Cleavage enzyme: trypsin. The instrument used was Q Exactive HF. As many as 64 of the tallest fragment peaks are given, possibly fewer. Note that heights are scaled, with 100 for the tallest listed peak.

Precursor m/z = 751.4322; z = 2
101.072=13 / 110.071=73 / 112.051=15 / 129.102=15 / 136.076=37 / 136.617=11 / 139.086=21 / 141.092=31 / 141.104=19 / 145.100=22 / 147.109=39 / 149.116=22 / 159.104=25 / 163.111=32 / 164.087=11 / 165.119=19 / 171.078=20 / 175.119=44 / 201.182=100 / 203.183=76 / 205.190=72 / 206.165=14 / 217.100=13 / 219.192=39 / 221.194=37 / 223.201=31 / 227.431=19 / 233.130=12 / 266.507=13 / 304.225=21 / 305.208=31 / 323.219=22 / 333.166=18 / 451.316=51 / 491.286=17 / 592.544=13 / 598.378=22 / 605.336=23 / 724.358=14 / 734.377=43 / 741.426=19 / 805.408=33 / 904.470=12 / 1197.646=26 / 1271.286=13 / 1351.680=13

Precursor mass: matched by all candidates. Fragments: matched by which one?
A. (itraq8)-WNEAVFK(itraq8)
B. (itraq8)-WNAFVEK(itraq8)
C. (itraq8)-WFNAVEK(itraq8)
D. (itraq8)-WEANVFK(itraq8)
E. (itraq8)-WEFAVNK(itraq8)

It's A: (itraq8)-WNEAVFK(itraq8).

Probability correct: 0.98
Identified fragments: 451.316 is y1 | 598.378 is y2 | 491.286 is b1 | 605.336 is b2 | 734.377 is b3 | 805.408 is b4 | 904.470 is b5 | 305.208 is intact tag